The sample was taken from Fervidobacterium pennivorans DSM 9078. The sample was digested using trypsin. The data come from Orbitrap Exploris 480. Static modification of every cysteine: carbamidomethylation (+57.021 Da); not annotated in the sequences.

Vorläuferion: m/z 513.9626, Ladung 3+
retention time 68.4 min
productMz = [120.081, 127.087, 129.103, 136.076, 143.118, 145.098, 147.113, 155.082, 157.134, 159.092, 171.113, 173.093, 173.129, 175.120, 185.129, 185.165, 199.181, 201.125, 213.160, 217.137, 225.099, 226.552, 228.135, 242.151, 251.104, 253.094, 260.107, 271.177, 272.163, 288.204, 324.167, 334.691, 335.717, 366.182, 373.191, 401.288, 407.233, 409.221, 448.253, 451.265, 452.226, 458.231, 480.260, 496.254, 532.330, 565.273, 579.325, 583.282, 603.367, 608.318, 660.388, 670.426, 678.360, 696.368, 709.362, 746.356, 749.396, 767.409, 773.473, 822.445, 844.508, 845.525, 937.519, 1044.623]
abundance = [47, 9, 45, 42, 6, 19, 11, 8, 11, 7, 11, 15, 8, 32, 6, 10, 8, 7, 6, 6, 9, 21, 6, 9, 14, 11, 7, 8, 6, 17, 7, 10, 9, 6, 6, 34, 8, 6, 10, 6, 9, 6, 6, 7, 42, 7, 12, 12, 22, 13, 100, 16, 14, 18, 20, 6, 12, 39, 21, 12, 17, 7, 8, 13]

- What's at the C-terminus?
  It is arginine (R).

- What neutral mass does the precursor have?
  1538.866 Da [(m/z − 1.00728) × 3].

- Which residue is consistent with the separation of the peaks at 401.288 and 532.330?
  A gap of 131.042 fits methionine (M), residue mass 131.040.

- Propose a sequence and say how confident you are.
  ATSVHSIALGAMLIR [99%]

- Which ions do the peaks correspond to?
  int(LG-CO): 143.118
a2: 145.098
b2-H2O: 155.082
int(IA-CO): 157.134
int(LG): 171.113
b2: 173.093
int(SI-CO): 173.129
y1: 175.120
int(IA): 185.129
int(SI): 201.125
int(HS): 225.099
int(ALG): 242.151
int(GAM): 260.107
y2-NH3: 271.177
int(SIA): 272.163
y2: 288.204
int(SVH): 324.167
int(LGAM): 373.191
y3: 401.288
int(HSIA): 409.221
b5: 496.254
y4: 532.330
b6-H2O: 565.273
b6: 583.282
y5: 603.367
y6: 660.388
b7-H2O: 678.360
b7: 696.368
b8-H2O: 749.396
b8: 767.409
y7: 773.473
y8: 844.508
b10: 937.519
y10: 1044.623

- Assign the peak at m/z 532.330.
  For m/z 532.330, the assignment is y4: the last 4 residues (MLIR), charge 1+.

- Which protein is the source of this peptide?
  3-oxoacyl-[acyl-carrier-protein] synthase 2 (Ferpe_0891, H9UBW0), residues 163 to 177.